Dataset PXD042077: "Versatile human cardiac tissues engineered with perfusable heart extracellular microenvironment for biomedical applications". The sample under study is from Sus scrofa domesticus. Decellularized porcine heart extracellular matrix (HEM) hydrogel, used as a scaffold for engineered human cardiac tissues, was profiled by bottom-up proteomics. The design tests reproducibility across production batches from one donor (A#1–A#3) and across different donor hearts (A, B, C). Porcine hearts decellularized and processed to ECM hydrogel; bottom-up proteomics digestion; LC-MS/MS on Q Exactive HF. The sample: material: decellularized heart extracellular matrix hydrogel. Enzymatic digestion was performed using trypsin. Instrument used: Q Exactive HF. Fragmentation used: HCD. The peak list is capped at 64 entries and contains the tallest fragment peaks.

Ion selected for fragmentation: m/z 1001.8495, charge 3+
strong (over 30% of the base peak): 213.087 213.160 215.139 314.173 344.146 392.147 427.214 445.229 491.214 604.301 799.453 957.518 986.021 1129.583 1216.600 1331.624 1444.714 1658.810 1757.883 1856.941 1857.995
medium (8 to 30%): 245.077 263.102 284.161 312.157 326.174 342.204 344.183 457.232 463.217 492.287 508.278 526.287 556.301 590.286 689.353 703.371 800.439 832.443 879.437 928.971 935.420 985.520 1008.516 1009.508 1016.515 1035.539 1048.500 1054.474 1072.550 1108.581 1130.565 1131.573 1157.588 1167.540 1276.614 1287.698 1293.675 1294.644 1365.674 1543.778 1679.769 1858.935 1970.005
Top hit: TLETVFDEVIVVDVLDSGDSAH[Carbamidomethyl]LTLMK [70%]
Peak identities: 492.287 = y4 | 799.453 = y6 | 957.518 = y8 | 1072.550 = y9 | 1129.583 = y10 | 1216.600 = y11 | 1331.624 = y12 | 1444.714 = y13 | 1543.778 = y14 | 1658.810 = y15 | 1757.883 = y16 | 879.437 = y16(2+) | 1856.941 = y17 | 928.971 = y17(2+) | 1970.005 = y18 | 985.520 = y18(2+) | 215.139 = b2 | 344.183 = b3 | 445.229 = b4 | 326.174 = b3-H2O | 427.214 = b4-H2O | 526.287 = b5-H2O | 213.160 = internal VI | 245.077 = internal DE | 263.102 = internal FD | 314.173 = internal VVD | 342.204 = internal EVI | 344.146 = internal DEV | 392.147 = internal FDE | 457.232 = internal DEVI | 463.217 = internal TVFD | 491.214 = internal VFDE | 986.021 = y18(2+) isotope